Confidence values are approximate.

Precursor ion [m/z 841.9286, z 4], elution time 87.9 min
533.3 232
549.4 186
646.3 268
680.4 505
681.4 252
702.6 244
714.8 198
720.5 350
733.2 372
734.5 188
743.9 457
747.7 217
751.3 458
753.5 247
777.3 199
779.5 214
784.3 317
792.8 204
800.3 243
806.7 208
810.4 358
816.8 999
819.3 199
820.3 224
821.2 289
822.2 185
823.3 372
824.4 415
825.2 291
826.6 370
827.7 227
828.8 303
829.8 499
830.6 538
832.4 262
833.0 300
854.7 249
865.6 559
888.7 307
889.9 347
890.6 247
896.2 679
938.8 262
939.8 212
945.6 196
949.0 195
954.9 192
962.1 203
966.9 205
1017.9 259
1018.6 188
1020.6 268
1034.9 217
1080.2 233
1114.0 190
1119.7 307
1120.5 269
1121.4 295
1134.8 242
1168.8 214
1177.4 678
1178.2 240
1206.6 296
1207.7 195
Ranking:
  FDLETFGPLVSPPIRPSLSEGLFNAFDENR (90%)
Elemental formula: C154H230N38O47; Calculated mass: 3363.6776 Da; Precursor mass error: +2.3 ppm; Bond coverage: 10 of 29; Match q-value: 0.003; Protein match: Ubiquitin carboxyl-terminal hydrolase 32 (Usp32, F8VPZ3); Protein's organism: Mus musculus; Observed mass: 3363.685 Da; Stretches of unproven order: F1-F6, P8-L9, P12-L22, D27-R30
Interpreted peaks:
- b(22)++, 1177.4
- y(7)+, 865.6
- y(5)+, 680.4
- y(6)+, 751.3
- b(7)+, 810.4
- y(19)+++, 720.5
- b(10)+, 1119.7
- b(11)+, 1206.6
- b(9)+, 1020.6
- y(5)+ iso1, 681.4
- b(6)+, 753.5
- y(19)++, 1080.2
- y(4)+, 533.3
- b(11)+ iso1, 1207.7

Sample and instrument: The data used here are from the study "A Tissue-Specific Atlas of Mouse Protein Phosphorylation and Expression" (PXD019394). The sample was obtained from Mus musculus. Experimental condition: run type: fraction series; material: brain; extract: whole proteome, in-gel tryptic digest; fraction: 3. The protease here was trypsin. Mass spectrometer LTQ Orbitrap, fragmentation CID. Fragment m/z values are accurate only to about 0.5.